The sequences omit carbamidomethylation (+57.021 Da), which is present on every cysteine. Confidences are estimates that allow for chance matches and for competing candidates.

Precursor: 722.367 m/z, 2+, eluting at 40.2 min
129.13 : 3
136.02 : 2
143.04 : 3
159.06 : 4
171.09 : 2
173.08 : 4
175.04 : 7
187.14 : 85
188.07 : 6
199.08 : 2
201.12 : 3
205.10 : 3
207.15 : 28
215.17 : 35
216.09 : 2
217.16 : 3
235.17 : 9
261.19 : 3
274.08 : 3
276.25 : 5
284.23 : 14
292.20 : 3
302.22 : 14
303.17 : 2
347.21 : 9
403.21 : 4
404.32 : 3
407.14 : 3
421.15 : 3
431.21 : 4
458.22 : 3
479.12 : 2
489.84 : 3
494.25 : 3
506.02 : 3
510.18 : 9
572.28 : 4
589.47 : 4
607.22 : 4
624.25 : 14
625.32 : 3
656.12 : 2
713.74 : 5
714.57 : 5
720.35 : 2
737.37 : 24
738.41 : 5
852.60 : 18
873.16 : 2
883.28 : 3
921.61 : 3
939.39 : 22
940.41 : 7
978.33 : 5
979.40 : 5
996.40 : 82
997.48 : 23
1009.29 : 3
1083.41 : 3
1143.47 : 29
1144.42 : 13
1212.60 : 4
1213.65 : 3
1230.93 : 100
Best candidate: SSQQQTQPQKQR 0.50
Neutral mass: 1442.719 Da
Peak assignments:
* 996.40 = b9-NH3 or y8-NH3
* 403.21 = a4

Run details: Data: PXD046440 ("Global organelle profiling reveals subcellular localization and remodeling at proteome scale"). The study's record names Homo sapiens and Human coronavirus OC43. Experimental condition: strain: HEK293; material: cells. For digestion, trypsin was used. Acquisition: HCD on Orbitrap Fusion Lumos. The fragment scans are low resolution (about ±0.5 m/z).